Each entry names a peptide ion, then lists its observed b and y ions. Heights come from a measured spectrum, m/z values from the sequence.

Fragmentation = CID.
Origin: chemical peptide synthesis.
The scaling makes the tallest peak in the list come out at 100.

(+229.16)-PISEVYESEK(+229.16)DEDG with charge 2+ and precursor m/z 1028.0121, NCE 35
440.307;5 (b2)
527.339;5 (b3)
656.382;15 (b4)
755.450;13 (b5)
792.394;8 (y5)
810.948;10 (b10^2)
868.461;51 (b11^2)
918.513;8 (b6)
921.436;3 (y6)
932.983;20 (b12^2)
990.496;100 (b13^2)
1008.468;9 (y7)
1047.556;8 (b7)
1134.588;2 (b8)
1137.511;4 (y8)
1263.631;3 (b9)
1300.574;10 (y9)
1399.643;5 (y10)
1528.685;2 (y11)
1615.717;4 (y12)

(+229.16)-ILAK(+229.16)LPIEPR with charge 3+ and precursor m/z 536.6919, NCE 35
175.119;2 (y1)
272.172;26 (y2)
343.254;2 (b1)
442.820;5 (b4^2)
456.338;1 (b2)
499.362;13 (b5^2)
547.889;1 (b6^2)
576.869;1 (y8^2)
604.431;9 (b7^2)
611.351;3 (y5)
633.411;3 (y9^2)
668.952;100 (b8^2)
717.478;2 (b9^2)

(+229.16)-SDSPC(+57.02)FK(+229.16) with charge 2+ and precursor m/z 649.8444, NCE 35
317.202;9 (b1)
376.276;20 (y1)
390.717;1 (y4^2)
432.229;100 (b2)
519.261;26 (b3)
523.344;11 (y2)
616.314;5 (b4)
683.375;6 (y3)
776.345;6 (b5)
780.428;45 (y4)
867.460;94 (y5)
923.413;7 (b6)
982.487;9 (y6)

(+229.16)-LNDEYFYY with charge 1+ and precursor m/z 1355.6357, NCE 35
457.297;5 (b2)
572.324;49 (b3)
701.367;38 (b4)
864.430;60 (b5)
1011.498;100 (b6)
1013.389;2 (y7)
1174.562;92 (b7)

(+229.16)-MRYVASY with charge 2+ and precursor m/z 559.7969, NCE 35
182.081;19 (y1)
269.113;30 (y2)
340.150;16 (y3)
361.211;5 (b1)
390.225;16 (b4^2)
425.744;40 (b5^2)
439.219;4 (y4)
469.260;100 (b6^2)
517.312;12 (b2)
602.282;2 (y5)
680.375;4 (b3)
758.383;7 (y6)
779.444;12 (b4)
850.481;25 (b5)
937.513;11 (b6)

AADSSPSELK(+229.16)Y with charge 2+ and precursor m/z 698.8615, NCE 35
258.108;4 (b3)
345.140;7 (b4)
432.173;18 (b5)
483.279;21 (y6^2)
526.795;6 (y7^2)
539.339;28 (y2)
570.311;5 (y8^2)
608.325;100 (b10^2)
616.257;9 (b7)
627.824;8 (y9^2)
652.423;22 (y3)
663.343;5 (y10^2)
745.300;7 (b8)
781.466;4 (y4)
858.384;11 (b9)
868.498;5 (y5)
965.551;91 (y6)
1052.583;10 (y7)
1139.615;2 (y8)